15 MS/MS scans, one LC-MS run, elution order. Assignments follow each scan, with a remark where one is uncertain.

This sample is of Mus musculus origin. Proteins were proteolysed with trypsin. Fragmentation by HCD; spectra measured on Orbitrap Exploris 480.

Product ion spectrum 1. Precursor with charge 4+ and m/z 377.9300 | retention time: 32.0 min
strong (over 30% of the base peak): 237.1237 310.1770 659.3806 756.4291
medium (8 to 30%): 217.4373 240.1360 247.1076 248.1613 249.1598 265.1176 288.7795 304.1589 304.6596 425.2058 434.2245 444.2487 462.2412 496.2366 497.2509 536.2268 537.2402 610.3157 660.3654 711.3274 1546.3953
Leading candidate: unassigned

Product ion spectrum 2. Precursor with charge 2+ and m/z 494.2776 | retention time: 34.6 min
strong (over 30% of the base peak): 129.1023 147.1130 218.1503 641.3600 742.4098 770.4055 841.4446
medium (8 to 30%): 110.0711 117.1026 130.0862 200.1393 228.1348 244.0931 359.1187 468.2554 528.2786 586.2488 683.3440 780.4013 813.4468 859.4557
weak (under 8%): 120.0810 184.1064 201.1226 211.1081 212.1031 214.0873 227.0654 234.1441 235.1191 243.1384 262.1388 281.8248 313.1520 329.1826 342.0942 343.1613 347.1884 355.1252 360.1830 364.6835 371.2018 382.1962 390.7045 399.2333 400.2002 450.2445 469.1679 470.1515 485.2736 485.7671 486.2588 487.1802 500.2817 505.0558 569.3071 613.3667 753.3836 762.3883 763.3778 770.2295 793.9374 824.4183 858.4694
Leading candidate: RLEELEAK
Confidence: 0.80
Runners-up: something unlisted (0.20)
Annotation:
147.1130 y1
218.1503 y2
399.2333 b3
528.2786 b4
641.3600 b5
770.4055 b6
841.4446 b7
129.1023 y1-18
130.0862 y1-17
200.1393 y2-18
201.1226 y2-17
329.1826 y3-18
753.3836 b6-17
824.4183 b7-17
500.2817 a4
613.3667 a5
742.4098 a6
813.4468 a7
485.2736 precursor-18(2+)
485.7671 precursor-17(2+)

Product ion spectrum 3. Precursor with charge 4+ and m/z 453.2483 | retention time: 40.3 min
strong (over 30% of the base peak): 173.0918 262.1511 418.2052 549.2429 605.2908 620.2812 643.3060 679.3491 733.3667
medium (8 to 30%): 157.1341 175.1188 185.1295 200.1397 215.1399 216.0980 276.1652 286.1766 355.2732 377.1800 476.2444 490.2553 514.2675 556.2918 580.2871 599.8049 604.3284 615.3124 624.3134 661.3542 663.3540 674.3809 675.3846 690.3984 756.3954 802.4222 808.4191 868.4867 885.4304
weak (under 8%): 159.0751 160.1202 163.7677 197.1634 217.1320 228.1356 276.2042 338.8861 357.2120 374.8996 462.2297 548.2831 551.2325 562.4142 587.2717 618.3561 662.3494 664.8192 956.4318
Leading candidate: KLIQESDQHLKDVEK
Confidence: 0.60
Runners-up: something unlisted (0.40)
Annotation:
490.2553 y4
618.3561 y5
868.4867 y7
556.2918 y9(2+)
599.8049 y10(2+)
355.2732 b3
357.2120 y3-18
Likely also present: TALAMGADR [z=2] - b2 173.0918, y1 175.1188, b3 286.1766, y4 418.2052, y6 620.2812, y7 733.3667

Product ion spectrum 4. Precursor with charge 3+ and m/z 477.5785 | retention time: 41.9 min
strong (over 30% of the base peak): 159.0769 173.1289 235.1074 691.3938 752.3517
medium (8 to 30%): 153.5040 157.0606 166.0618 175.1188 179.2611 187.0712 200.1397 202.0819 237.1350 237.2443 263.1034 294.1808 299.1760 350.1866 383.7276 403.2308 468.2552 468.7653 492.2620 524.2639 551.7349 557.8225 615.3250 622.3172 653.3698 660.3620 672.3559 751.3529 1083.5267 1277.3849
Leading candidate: unknown

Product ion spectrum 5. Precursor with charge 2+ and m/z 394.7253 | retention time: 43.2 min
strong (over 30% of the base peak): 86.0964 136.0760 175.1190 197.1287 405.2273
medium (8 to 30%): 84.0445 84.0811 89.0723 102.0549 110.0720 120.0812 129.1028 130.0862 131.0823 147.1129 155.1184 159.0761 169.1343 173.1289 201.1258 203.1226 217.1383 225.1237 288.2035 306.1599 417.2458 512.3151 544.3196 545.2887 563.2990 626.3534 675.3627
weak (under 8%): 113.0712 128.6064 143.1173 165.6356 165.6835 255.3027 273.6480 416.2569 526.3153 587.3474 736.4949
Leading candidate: unidentified

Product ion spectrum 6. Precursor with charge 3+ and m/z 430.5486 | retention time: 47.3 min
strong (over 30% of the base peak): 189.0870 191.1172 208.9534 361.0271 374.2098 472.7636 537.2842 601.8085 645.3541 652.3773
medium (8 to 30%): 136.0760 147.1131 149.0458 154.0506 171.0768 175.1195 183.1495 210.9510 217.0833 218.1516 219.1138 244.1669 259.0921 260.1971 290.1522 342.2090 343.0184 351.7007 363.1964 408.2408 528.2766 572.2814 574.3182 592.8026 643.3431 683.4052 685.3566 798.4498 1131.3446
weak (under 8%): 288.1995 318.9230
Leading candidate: SEEELLERER
Confidence: 0.98
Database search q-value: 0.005; Residues the ladder does not order: L6-E9
Annotation:
175.1195 y1
351.7007 y5(2+)
408.2408 y6(2+)
472.7636 y7(2+)
537.2842 y8(2+)
601.8085 y9(2+)
217.0833 b2
572.2814 y4-17
685.3566 y5-17
798.4498 y6-17
528.2766 y8-18(2+)
592.8026 y9-18(2+)
189.0870 a2
259.0921 EE internal

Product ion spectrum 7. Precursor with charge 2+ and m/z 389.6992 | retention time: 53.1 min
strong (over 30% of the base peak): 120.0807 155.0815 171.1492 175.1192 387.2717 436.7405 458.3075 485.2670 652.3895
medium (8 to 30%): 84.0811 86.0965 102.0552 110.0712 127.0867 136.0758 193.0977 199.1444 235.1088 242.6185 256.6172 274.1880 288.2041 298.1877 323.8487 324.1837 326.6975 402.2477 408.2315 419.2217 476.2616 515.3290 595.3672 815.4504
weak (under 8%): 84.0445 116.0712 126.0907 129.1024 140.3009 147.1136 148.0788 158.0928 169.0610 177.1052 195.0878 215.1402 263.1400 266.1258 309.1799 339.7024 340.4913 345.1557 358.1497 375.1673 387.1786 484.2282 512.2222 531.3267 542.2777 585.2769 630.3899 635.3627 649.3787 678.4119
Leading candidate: no confident match

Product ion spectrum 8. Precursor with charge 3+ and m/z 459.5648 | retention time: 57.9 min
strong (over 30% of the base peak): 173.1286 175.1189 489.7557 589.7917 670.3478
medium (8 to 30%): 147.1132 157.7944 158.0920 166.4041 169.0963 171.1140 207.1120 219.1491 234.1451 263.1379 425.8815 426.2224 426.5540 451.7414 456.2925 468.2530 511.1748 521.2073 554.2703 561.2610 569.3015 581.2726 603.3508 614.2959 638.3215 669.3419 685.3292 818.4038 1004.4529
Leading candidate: TPAEIREEFER
Confidence: 0.95
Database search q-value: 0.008; Residues the ladder does not order: I5-E10
Annotation:
175.1189 y1
489.7557 y7(2+)
554.2703 y8(2+)
589.7917 y9(2+)
638.3215 y10(2+)
425.8815 y10(3+)
158.0920 y1-17
581.2726 y9-17(2+)
171.1140 a2

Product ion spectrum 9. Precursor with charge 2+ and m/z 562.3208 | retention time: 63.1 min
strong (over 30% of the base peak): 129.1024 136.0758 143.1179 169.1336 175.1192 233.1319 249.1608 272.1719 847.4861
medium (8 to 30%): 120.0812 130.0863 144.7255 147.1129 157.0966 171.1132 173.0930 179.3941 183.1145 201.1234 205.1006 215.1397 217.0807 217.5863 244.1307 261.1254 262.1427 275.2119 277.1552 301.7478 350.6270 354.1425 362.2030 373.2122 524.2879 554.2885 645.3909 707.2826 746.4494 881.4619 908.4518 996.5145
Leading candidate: YLTTAVITNK
Confidence: 0.90
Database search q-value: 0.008; Residues the ladder does not order: Y1-L2, A5-I7, T8-N9
Annotation:
147.1129 y1
362.2030 y3
645.3909 y6
746.4494 y7
847.4861 y8
277.1552 b2
129.1024 y1-18
130.0863 y1-17
244.1307 y2-17
249.1608 a2
136.0758 imm Y

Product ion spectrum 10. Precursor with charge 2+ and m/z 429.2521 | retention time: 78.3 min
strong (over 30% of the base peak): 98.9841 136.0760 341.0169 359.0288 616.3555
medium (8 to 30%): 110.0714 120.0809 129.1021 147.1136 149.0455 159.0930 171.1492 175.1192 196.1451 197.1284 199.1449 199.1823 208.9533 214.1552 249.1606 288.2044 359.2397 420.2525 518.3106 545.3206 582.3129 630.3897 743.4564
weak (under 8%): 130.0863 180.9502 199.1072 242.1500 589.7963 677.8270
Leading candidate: QIAWALR
Confidence: 0.90
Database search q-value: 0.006; Residues the ladder does not order: Q1-I2
Annotation:
175.1192 y1
288.2044 y2
359.2397 y3
545.3206 y4
616.3555 y5
242.1500 b2
214.1552 a2
420.2525 precursor-18(2+)
159.0930 imm W

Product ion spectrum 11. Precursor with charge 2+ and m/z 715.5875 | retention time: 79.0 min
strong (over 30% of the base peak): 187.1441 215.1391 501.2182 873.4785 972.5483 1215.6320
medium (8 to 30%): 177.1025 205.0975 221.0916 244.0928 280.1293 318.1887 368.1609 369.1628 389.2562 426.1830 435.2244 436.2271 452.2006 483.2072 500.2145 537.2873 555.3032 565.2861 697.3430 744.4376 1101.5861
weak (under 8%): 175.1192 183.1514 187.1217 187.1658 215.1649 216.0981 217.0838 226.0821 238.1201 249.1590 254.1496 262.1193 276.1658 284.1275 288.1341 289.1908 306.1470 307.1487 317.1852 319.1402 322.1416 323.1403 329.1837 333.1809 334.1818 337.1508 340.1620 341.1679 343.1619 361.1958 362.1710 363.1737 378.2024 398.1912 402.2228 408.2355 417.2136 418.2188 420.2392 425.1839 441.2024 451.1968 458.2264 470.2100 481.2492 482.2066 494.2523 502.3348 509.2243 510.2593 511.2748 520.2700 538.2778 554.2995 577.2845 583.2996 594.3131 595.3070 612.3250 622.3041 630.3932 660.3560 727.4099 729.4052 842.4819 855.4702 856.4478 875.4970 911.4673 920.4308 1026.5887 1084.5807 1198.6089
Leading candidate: none found

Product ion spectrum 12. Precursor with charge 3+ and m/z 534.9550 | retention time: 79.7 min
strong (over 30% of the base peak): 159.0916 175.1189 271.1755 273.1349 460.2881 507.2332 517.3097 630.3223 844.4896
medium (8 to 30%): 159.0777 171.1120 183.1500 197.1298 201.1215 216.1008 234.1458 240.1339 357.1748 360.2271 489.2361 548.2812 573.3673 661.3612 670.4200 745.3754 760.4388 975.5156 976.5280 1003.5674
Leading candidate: LDNEKEGFPITAIR
Confidence: 0.90
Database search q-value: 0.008; Residues the ladder does not order: D2-K5, E6-F8, T11-I13
Annotation:
175.1189 y1
460.2881 y4
573.3673 y5
670.4200 y6
1003.5674 y9
745.3754 y13(2+)
271.1755 y2-17
507.2332 b9-17(2+)
201.1215 a2

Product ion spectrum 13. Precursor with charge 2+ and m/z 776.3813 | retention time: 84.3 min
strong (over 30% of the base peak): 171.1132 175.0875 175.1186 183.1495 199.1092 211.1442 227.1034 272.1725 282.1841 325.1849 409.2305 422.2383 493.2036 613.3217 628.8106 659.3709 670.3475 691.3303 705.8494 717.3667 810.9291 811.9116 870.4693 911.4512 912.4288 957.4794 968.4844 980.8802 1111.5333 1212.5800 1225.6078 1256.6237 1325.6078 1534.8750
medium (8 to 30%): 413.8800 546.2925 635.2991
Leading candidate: LPETSLFETEETR
Confidence: 0.85
Runners-up: something unlisted (0.15)
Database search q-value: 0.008; Residues the ladder does not order: L1-P2, S5-E8, T9-T12
Annotation:
175.1186 y1
635.2991 y5
1111.5333 y9
1212.5800 y10
211.1442 b2
183.1495 a2

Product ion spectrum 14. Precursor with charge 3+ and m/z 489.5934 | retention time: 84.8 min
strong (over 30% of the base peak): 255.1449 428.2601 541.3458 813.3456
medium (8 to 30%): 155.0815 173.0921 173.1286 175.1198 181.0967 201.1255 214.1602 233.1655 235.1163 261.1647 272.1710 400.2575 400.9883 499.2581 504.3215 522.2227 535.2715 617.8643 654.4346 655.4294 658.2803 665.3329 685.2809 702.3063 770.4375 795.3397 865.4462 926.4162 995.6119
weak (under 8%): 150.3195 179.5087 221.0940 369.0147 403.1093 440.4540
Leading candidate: none found

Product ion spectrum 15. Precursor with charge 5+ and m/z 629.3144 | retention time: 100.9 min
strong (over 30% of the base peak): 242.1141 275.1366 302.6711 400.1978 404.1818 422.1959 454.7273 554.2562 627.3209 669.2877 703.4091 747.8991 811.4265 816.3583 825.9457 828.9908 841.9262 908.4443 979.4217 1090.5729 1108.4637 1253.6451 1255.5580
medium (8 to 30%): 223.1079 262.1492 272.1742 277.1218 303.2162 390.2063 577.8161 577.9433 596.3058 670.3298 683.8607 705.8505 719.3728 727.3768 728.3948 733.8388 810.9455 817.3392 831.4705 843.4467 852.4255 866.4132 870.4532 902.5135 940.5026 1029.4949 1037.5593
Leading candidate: no confident match